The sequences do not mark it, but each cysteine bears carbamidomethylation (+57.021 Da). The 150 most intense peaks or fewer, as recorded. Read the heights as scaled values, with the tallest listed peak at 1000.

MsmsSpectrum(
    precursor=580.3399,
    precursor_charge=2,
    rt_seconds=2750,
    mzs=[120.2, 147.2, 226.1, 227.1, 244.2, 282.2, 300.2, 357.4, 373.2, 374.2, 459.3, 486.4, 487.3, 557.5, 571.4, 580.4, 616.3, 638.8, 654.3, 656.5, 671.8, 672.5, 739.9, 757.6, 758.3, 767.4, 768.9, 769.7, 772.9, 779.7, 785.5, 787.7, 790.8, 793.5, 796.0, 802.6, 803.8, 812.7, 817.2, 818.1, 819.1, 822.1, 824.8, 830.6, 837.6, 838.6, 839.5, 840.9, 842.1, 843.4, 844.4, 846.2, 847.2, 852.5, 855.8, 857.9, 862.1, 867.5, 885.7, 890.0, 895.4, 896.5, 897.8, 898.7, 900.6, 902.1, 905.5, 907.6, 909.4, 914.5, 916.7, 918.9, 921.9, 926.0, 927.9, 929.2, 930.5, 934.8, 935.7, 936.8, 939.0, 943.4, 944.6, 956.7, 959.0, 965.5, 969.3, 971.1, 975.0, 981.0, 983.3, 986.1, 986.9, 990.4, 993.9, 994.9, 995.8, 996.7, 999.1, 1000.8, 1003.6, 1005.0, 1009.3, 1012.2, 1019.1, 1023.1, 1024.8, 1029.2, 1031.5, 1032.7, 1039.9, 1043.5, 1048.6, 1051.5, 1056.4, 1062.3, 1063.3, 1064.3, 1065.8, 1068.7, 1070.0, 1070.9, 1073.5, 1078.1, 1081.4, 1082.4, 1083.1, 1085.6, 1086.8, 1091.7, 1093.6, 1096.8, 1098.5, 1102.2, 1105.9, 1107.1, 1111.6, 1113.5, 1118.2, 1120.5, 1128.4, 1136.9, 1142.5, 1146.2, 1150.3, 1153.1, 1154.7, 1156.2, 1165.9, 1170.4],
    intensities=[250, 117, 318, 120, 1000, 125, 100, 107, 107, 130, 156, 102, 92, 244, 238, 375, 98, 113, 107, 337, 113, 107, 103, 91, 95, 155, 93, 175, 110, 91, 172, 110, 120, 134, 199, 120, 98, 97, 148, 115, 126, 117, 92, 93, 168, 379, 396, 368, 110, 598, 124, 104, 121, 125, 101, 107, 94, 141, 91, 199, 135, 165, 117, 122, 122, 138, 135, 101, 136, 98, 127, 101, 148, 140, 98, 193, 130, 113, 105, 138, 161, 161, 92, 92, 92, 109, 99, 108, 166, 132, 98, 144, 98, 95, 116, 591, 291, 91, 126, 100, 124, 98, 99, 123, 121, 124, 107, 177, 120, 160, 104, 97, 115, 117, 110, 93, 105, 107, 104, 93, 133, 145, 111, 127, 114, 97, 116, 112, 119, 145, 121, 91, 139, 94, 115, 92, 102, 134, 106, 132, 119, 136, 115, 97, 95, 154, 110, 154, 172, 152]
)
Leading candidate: QDFIVSLLPK
Conf.: 99%
Could also be: -
Mods: none | Matched intensity: 15% | Bond coverage: 5 of 9 | Source protein: Sec translocon accessory complex subunit YajC (yajC, P57234) | Order not shown by the fragments: Q1-D2, F3-I4, S6-L7, L8-P9
Annotated peaks: 244.2 y2 or b2 | 656.5 y6 | 226.1 b2-H2O | 120.2 immonium F | 557.5 y5 | 571.4 precursor-H2O^2 | 785.5 b7-H2O | 374.2 b3-NH3 | 916.7 y8 | 147.2 y1 | 373.2 b3-H2O | 672.5 b6-H2O | 357.4 y3 | 486.4 b4-H2O

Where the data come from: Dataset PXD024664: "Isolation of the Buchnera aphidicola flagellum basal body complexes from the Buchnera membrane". The sample under study is from Buchnera aphidicola str. APS (Acyrthosiphon pisum). Protease: trypsin. The spectra were recorded on Orbitrap Fusion. MS2 resolution: low (0.5 m/z tolerance).